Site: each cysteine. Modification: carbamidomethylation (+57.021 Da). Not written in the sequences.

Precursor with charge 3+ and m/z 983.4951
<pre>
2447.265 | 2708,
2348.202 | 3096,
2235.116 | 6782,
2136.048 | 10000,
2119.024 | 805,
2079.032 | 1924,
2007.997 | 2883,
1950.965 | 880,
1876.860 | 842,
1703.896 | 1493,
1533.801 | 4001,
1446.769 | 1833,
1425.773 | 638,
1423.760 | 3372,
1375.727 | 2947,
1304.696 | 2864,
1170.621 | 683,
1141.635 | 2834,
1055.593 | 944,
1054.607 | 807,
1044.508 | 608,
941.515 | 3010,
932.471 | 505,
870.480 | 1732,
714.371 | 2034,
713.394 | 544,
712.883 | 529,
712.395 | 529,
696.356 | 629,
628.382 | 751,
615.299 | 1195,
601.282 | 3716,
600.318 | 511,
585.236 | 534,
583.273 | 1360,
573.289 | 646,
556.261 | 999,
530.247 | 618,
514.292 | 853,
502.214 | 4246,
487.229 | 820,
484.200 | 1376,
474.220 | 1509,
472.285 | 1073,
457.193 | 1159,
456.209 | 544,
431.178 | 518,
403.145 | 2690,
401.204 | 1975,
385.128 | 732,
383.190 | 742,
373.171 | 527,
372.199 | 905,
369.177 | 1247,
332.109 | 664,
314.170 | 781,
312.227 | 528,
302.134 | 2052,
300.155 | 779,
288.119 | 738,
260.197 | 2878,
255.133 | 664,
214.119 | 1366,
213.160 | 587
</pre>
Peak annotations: [(213.160, "int VI"), (260.197, "y2"), (288.119, "b3"), (302.134, "int SDV"), (312.227, "int VVI"), (314.170, "int DVV"), (332.109, "int ESD"), (401.204, "int SDVV"), (403.145, "b4"), (431.178, "int ESDV"), (474.220, "a5"), (484.200, "b5-H2O"), (502.214, "b5"), (573.289, "a6"), (583.273, "b6-H2O"), (601.282, "b6"), (628.382, "y5"), (696.356, "b7-H2O"), (714.371, "b7"), (870.480, "y7"), (932.471, "y17++"), (941.515, "y8"), (1054.607, "y9"), (1141.635, "y10"), (1304.696, "y11"), (1375.727, "y12"), (1446.769, "y13"), (1533.801, "y14"), (1703.896, "y16"), (1876.860, "b20-H2O"), (1950.965, "y18"), (2119.024, "y21-NH3"), (2136.048, "y21"), (2235.116, "y22"), (2348.202, "y23"), (2447.265, "y24")]
Candidate peptides:
  AESDVVIVGAGSCGLSAAYSLANQRPDLK (confidence 0.99)
Mods: only the fixed ones
Calculated monoisotopic mass: 2947.4709 Da
Mass error: -2.5 ppm
Backbone bonds with an ion: 19 of 28
Protein: Thiamine thiazole synthase (thi4, U6EAH4)
Protein positions: 68-96
Organism: Verticillium dahliae
Observed mass: 2947.463 Da
Peptide ends: one end was not made by the enzyme

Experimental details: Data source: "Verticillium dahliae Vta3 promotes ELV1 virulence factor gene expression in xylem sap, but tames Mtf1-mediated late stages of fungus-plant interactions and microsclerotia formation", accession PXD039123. Species: Verticillium dahliae JR2. Sample conditions: strain: JR2; material: mycelium; medium: potato dextrose medium; time: 5 days growth; extract: GFP-Trap pull-down eluate. Peptides were generated by digestion with trypsin. Recorded on Q Exactive HF. The peak lists were processed by MaxQuant, which moves fragments of known charge to their 1+ m/z.